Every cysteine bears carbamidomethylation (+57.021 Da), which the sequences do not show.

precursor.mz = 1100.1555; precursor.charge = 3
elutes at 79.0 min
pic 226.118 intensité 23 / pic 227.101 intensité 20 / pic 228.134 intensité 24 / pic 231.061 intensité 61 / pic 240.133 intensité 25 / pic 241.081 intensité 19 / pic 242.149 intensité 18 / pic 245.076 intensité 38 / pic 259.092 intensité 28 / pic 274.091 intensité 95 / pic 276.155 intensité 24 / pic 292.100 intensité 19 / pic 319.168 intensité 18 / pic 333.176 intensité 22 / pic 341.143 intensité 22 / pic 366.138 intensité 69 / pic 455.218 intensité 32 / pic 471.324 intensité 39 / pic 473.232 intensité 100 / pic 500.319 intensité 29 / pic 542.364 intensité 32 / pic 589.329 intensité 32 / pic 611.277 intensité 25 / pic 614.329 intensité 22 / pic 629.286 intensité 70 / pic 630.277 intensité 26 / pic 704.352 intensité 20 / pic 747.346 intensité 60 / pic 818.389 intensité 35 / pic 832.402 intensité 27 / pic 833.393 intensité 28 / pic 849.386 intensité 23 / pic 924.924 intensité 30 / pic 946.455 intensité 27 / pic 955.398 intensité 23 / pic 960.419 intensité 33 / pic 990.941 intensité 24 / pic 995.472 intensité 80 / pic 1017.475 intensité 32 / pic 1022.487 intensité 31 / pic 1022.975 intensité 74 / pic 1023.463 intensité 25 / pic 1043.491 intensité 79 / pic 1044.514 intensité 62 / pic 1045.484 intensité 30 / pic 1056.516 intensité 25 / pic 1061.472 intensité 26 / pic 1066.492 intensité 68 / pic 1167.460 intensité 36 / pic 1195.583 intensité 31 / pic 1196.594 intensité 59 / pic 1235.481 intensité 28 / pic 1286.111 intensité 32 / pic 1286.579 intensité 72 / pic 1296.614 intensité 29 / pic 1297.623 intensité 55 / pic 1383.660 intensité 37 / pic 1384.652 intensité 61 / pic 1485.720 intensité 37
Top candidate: SEKQSS[Phospho]PDQVSPVSEM[Oxidation]TSTSLYQDKQEGK picked at isotope +2 (0.50) or SEKQSSPDQVS[Phospho]PVSEM[Oxidation]TSTSLYQDKQEGK picked at isotope +2 (0.20) or SEKQS[Phospho]SPDQVSPVSEM[Oxidation]TSTSLYQDKQEGK picked at isotope +2 (0.15)
The site of the modification is ambiguous.
Peak labels for the leading candidate:
- 333.18: y3
- 341.14: internal PDQ
- 455.22: b4-18
- 473.23: b4
- 589.33: y5
- 629.29: b6-98
- 704.35: y6
- 832.40: y7
- 995.47: y8
- 1022.49: y18(2+)
- 1195.58: y10
- 1196.59: y10 iso1
- 1235.48: b11-18
- 1296.61: y11
- 1297.62: y11 iso1
- 1383.66: y12
- 1384.65: y12 iso1

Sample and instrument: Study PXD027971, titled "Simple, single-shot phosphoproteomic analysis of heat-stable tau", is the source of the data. Species in the dataset: Macaca mulatta and Rattus norvegicus. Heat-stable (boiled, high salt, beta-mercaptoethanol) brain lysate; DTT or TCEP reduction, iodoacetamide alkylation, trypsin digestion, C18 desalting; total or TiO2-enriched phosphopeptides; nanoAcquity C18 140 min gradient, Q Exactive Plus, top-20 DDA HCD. The sample: material: dorsolateral prefrontal cortex; time: 19.5 years of age; age group: aged, low tau phosphorylation; extract: heat-stable fraction, TiO2 phosphopeptide enrichment. The peptides result from digestion with trypsin.